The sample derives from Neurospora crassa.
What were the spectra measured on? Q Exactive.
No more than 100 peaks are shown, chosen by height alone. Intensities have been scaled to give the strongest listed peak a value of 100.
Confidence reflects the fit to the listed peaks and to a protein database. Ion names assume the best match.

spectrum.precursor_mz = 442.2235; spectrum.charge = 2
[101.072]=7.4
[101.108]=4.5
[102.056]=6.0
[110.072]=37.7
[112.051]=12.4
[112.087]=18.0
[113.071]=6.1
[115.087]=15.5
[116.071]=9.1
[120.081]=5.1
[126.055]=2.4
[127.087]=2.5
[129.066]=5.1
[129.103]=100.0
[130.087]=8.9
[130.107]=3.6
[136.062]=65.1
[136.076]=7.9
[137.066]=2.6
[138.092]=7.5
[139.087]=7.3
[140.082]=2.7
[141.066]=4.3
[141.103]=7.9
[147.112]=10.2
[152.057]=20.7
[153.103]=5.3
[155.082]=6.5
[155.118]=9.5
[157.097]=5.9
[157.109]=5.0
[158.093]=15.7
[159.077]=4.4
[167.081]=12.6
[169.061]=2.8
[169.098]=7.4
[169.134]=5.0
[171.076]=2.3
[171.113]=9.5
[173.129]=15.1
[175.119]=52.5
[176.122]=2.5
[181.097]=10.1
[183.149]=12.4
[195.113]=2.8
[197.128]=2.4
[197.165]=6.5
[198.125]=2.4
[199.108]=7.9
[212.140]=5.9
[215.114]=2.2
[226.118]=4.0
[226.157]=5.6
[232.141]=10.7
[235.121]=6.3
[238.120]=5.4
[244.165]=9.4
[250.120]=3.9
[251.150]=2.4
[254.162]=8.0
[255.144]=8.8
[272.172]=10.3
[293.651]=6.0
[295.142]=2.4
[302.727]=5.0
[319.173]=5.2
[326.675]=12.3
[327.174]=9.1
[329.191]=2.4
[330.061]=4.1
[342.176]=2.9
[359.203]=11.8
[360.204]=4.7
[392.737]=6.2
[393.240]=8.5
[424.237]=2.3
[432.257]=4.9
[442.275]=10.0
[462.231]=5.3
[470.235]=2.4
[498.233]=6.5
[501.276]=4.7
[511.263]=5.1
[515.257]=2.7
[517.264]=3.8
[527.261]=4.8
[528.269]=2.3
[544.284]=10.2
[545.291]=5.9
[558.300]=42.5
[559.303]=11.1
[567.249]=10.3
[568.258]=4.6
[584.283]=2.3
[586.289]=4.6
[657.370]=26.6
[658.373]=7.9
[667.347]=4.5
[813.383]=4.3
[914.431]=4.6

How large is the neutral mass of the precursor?
The value is 882.432 Da, the product of (m/z − 1.00728) and 2.

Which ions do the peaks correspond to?
175.119 (y1), 232.141 (y2), 319.173 (y3), 432.257 (y4), 157.109 (y1-H2O), 158.093 (y1-NH3), 215.114 (y2-NH3), 501.276 (y5-H3PO4), 251.150 (y5-H3PO4++), 558.300 (y6-H3PO4), 657.370 (y7-H3PO4), 329.191 (y7-H3PO4++), 101.108 (a1), 393.240 (p-H3PO4++), 112.087 (R-NH3 immonium), 176.122 (y1 13C), 559.303 (y6-H3PO4 13C), 658.373 (y7-H3PO4 13C)

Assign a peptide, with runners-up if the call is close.
1. KVGS[+79.9663]LSGR, confident

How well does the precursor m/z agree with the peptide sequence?
m/z (calc) = 442.2235; error = 0.0 ppm.

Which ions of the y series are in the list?
y1, y2, y3 and y4.